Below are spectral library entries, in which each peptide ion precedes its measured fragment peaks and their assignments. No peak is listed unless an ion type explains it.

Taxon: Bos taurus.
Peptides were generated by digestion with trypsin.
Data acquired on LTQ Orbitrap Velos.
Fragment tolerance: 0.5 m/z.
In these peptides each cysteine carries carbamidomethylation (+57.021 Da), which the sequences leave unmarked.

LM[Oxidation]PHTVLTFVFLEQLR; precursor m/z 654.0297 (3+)
288.33 21 y2
416.31 36 y3
528.79 46 b9 2+
545.24 100 y4
569.33 21 b10-H2O 2+
578.44 36 b10 2+
616.50 19 y15 3+
658.50 45 y5
773.18 38 b13 2+
805.47 66 y6
837.08 59 b14 2+
850.44 22 y14 2+
893.69 77 b15 2+
Estimated probability: 0.99

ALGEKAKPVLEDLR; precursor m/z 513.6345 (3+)
185.06 8 b2
288.27 58 y2
421.35 14 y7 2+
447.93 15 b9 2+
452.40 31 y12 3+
481.42 12 b5-H2O
570.38 7 b6
584.72 10 y10 2+
626.55 100 b12 2+
645.38 21 y5
649.60 8 y11 2+
678.10 89 y12 2+
698.58 7 b7
823.51 7 y7-H2O
841.53 7 y7
Estimated probability: 0.99